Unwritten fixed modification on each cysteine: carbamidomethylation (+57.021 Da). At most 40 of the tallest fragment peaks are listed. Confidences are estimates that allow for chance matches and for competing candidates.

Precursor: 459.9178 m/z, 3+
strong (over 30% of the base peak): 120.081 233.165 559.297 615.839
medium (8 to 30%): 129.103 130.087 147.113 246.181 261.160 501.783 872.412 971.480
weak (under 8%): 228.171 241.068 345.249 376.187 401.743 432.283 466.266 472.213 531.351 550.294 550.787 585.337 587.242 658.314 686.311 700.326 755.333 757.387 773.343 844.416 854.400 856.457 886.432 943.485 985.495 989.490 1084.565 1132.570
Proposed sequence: FLDAERDVSVVK - almost certain
Elemental formula: C61H100N16O20
Mass error: +1.2 ppm
Bond coverage: 10 of 11
Protein match: CMP-N-acetylneuraminate-poly-alpha-2,8-sialyltransferase (ST8SIA4, Q92187)
Position in protein: 88-99
Taxon: Homo sapiens
Measured neutral mass: 1376.732 Da
Order not shown by the fragments: R6-D7
Fragment ions: y1 (147.113) | y2 (246.181) | y3 (345.249) | y4 (432.283) | y5 (531.351) | y7^2 (401.743) | y8^2 (466.266) | y9^2 (501.783) | y10^2 (559.297) | y11^2 (615.839) | b2 (261.160) | b3 (376.187) | b10 (1132.570) | y1-H2O (129.103) | y1-NH3 (130.087) | y2-H2O (228.171) | y10-H2O^2 (550.294) | y10-NH3^2 (550.787) | a2 (233.165) | internal-DAER (472.213) | imm(F) (120.081)

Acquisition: Sample source (organism): Homo sapiens. Proteolysis was carried out with trypsin. Fragmentation was carried out by HCD.